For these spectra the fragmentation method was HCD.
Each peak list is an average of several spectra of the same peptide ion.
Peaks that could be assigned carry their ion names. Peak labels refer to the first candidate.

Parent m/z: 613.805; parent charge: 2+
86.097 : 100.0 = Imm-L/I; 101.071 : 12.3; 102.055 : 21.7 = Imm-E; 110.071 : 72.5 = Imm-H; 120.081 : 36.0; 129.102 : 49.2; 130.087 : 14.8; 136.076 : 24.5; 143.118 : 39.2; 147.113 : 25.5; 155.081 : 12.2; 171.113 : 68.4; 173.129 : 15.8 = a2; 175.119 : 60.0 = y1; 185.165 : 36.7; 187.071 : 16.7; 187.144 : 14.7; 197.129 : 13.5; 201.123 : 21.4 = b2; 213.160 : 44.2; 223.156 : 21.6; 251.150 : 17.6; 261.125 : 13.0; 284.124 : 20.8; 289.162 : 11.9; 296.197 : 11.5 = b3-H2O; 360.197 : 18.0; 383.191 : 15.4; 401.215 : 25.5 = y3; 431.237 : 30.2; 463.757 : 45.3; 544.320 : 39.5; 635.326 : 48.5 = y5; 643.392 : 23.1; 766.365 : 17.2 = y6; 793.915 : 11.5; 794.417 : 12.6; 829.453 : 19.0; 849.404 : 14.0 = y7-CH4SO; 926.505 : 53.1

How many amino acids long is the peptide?
The peptide is 10 residues long.

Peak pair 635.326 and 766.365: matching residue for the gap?
The difference is 131.039, which corresponds to methionine (M), residue mass 131.040.

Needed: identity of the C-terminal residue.
Residue: arginine (R).

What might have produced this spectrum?
VTIM[+15.9949]MPHPER
Estimated confidence: confident

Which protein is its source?
Phosphoribosylformylglycinamidine synthase (purL, P15254), residues 1254 to 1263.

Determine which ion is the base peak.
The peak at m/z 86.097 is assigned to Imm-L/I, which represents the immonium ion of leucine or isoleucine.